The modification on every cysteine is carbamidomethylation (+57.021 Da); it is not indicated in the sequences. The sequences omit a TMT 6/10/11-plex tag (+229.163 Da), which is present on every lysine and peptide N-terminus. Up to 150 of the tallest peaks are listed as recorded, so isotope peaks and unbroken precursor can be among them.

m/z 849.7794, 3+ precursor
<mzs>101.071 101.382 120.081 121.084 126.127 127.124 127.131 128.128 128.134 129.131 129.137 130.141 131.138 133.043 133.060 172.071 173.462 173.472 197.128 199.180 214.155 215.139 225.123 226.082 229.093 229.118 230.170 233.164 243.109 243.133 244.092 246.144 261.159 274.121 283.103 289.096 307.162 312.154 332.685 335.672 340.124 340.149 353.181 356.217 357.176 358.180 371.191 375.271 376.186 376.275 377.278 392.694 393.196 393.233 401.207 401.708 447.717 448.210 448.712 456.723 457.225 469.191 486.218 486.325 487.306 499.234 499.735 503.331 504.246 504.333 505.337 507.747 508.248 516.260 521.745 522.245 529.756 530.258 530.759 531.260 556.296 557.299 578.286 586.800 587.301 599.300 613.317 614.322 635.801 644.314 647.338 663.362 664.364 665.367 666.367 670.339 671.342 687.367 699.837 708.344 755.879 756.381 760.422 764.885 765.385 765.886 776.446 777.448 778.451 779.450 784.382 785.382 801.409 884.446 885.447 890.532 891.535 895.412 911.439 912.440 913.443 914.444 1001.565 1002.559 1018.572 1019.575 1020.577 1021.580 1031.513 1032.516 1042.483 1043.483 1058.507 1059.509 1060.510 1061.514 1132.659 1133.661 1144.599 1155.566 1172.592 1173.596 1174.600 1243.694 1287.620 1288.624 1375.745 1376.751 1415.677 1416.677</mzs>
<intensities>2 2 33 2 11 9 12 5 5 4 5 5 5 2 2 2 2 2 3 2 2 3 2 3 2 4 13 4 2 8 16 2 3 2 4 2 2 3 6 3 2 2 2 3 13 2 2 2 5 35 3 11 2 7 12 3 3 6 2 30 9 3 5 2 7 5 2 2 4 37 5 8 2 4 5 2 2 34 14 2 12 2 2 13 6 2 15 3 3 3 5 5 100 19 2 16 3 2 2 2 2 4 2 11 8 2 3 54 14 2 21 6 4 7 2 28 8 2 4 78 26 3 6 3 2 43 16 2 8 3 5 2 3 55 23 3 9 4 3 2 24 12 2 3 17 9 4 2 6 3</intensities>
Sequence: YYGGNQFIDQIELLCQK
Est. probability: 99%
Theoretical neutral mass: 2546.3245 Da
Matched intensity: 78%
Cleavages seen: 16 of 16
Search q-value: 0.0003
Protein match: Serine hydroxymethyltransferase (CTHT_0016310, G0S282)
Protein positions: 81-97
Organism: Chaetomium thermophilum
Ions assigned: 376.28 -> y_1 +K, 504.33 -> y_2 +Q, 664.36 -> y_3 +C, 332.69 -> y_3²⁺, 777.45 -> y_4 +L, 890.53 -> y_5 +L, 1019.58 -> y_6 +E, 1132.66 -> y_7 +I, 1375.75 -> y_9 +DQ, 393.23 -> b_1 +Y, 556.30 -> b_2 +Y, 613.32 -> b_3 +G, 670.34 -> b_4 +G, 784.38 -> b_5 +N, 912.44 -> b_6 +Q, 1059.51 -> b_7 +F, 1172.59 -> b_8 +I, 1287.62 -> b_9 +D, 1415.68 -> b_10 +Q, 486.33 -> y_2-H2O, 487.31 -> y_2-NH3, 647.34 -> y_3-NH3, 760.42 -> y_4-NH3, 1001.57 -> y_6-H2O, 1243.69 -> y_8-NH3, 895.41 -> b_6-NH3, 1042.48 -> b_7-NH3, 1155.57 -> b_8-NH3, 756.38 -> a_5, 884.45 -> a_6, 1031.51 -> a_7, 1144.60 -> a_8, 172.07 -> int GN, 215.14 -> int IE-CO, 225.12 -> int IE-H2O, 229.09 -> int GGN, 229.12 -> int ID, 233.16 -> int FI-CO, 243.11 -> int NQ, 243.13 -> int IE, 244.09 -> int DQ, 261.16 -> int FI, 274.12 -> int LC, 289.10 -> int CQ, 353.18 -> int QIE-H2O, 356.22 -> int IEL, 357.18 -> int IDQ, 371.19 -> int QIE, 376.19 -> int FID, 486.22 -> int DQIE, 504.25 -> int QFID, 101.07 -> imm. Q, 120.08 -> imm. F, 133.04 -> imm. C(cam), 230.17 -> whole tag, 126.13 -> reporter, 127.12 -> reporter, 127.13 -> reporter, 128.13 -> reporter, 128.13 -> reporter, 129.13 -> reporter, 129.14 -> reporter, 130.14 -> reporter, 131.14 -> reporter, 121.08 -> imm. F isotope, 358.18 -> int IDQ isotope, 377.28 -> y_1 isotope, 505.34 -> y_2 isotope, 557.30 -> b_2 isotope, 614.32 -> b_3 isotope, 665.37 -> y_3 isotope, 666.37 -> y_3 2nd isotope, 671.34 -> b_4 isotope, 778.45 -> y_4 isotope, 779.45 -> y_4 2nd isotope, 785.38 -> b_5 isotope, 885.45 -> a_6 isotope, 891.54 -> y_5 isotope, 913.44 -> b_6 isotope, 914.44 -> b_6 2nd isotope, 1020.58 -> y_6 isotope, 1021.58 -> y_6 2nd isotope, 1032.52 -> a_7 isotope, 1043.48 -> b_7-NH3 isotope, 1060.51 -> b_7 isotope, 1061.51 -> b_7 2nd isotope, 1133.66 -> y_7 isotope, 1173.60 -> b_8 isotope, 1174.60 -> b_8 2nd isotope, 1288.62 -> b_9 isotope, 1376.75 -> y_9 isotope, 1416.68 -> b_10 isotope

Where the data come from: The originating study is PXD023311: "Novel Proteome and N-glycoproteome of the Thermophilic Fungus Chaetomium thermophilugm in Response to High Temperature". The biological source of the sample is Thermochaetoides thermophila. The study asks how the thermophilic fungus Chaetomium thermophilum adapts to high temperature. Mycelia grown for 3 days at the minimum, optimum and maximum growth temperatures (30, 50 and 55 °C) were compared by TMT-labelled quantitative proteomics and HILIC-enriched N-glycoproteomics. The sample: strain: CGMCC 3.17990; material: mycelium; medium: CCM medium; time: 3 days growth; temperature: 30, 50 and 55 °C mixed in one TMT set; fraction: 11. Protein digestion was performed with trypsin. The instrument was Q Exactive Plus, and the fragmentation method was HCD.